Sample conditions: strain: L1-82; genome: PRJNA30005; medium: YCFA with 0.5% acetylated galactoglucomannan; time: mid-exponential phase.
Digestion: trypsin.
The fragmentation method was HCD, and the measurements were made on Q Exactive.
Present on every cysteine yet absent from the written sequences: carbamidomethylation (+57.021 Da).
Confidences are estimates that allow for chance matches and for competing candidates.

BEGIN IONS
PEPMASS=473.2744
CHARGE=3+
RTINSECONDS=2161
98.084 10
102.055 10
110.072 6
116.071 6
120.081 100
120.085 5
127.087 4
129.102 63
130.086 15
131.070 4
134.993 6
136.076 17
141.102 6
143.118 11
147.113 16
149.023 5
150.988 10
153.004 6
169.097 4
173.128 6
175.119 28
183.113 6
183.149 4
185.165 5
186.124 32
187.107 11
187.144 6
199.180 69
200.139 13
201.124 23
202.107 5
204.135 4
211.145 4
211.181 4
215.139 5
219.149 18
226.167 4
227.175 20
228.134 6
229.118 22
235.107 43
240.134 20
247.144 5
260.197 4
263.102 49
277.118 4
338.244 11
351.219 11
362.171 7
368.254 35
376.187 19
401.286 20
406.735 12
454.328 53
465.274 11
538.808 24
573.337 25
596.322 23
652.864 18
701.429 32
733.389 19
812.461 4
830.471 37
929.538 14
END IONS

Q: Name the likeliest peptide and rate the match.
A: ILDFVEKGDLIR, confident, 99%

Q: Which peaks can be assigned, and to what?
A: 175.119 (y1), 401.286 (y3), 573.337 (y5), 701.429 (y6), 351.219 (y6++), 830.471 (y7), 929.538 (y8), 465.274 (y8++), 538.808 (y9++), 596.322 (y10++), 652.864 (y11++), 227.175 (b2), 812.461 (y7-H2O), 406.735 (y7-H2O++), 199.180 (a2), 186.124 (internal-KG), 201.124 (internal-LD-CO), 219.149 (internal-FV-CO), 229.118 (internal-LD), 235.107 (internal-DF-CO), 247.144 (internal-FV), 263.102 (internal-DF), 362.171 (internal-DFV), 376.187 (internal-LDF), 102.055 (imm E), 120.081 (imm F)